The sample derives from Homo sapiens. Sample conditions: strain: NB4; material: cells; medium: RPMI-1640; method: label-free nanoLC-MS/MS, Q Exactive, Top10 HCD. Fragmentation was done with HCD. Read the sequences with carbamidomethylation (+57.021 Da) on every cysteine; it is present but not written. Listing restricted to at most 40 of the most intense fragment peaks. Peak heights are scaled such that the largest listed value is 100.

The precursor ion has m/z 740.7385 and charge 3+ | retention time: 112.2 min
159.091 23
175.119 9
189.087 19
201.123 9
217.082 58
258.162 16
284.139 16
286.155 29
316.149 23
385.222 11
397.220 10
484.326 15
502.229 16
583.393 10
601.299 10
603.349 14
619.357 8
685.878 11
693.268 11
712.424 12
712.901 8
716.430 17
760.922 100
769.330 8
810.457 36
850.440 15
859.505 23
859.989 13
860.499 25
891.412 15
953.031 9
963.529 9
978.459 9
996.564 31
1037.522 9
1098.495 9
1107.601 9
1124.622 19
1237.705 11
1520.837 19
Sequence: SEVWVVPWLQHFEVPVLR (0.99)
Modifications: none | Elemental formula: C108H158N26O25 | Calculated monoisotopic mass: 2219.1891 Da | Error: +2.0 ppm | Explained intensity: 75% | Bond coverage: 12 of 17 | Protein match: Cystatin-F (CST7, O76096) | Location: 126-143 | Organism: Homo sapiens | Precursor neutral mass: 2219.194 Da | Order not fixed by the main ion series: S1-E2, P7-W8, F12-E13, P15-L17
Peak labels: {"y12²⁺": 760.92, "b2": 217.08, "y13²⁺": 810.46, "y8": 996.56, "VW internal": 286.16, "W immonium": 159.09, "b3": 316.15, "y7": 859.51, "y12": 1520.84, "y9": 1124.62, "a2": 189.09, "PW internal": 284.14, "b4": 502.23, "VW-CO internal": 258.16, "y4": 484.33, "y14²⁺": 859.99, "y10": 1237.71, "VWV internal": 385.22, "y5": 583.39, "b5": 601.30, "PWL internal": 397.22, "y15²⁺": 953.03, "y1": 175.12, "y9-NH3": 1107.60, "y10²⁺": 619.36}